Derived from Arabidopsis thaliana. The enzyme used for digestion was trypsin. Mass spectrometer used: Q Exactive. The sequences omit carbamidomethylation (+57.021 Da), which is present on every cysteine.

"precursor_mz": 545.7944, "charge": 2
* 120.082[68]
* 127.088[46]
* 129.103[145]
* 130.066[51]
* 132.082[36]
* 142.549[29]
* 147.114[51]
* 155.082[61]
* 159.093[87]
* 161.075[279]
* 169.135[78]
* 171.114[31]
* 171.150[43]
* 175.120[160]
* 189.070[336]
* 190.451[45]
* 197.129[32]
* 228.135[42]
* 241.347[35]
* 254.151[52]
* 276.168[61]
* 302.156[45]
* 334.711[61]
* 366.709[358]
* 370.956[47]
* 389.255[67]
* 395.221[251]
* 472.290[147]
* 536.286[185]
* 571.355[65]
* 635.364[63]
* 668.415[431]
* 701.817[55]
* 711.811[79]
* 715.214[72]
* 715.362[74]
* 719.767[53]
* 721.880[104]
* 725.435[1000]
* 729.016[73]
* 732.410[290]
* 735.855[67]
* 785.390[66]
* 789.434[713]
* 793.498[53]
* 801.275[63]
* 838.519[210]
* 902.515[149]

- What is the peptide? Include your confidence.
  GMIGPVM[Oxidation]ITR - firm, 99%

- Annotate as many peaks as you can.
  725.435  y7-CH4SO
789.434  y7
668.415  y6-CH4SO
366.709  y6 2+
189.070  b2
732.410  y6
161.075  a2
395.221  y7 2+
838.519  y8-CH4SO
536.286  y4
175.120  y1
902.515  y8
472.290  y4-CH4SO
169.135  internal PV-CO
389.255  y3
571.355  y5-CH4SO
635.364  y5
276.168  y2
155.082  internal GP
334.711  y6-CH4SO 2+
254.151  internal GPV
127.088  internal GP-CO
302.156  b3
197.129  internal PV
171.114  internal IG

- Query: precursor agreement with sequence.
  Error in ppm: +6.2 (calculated m/z 545.7910).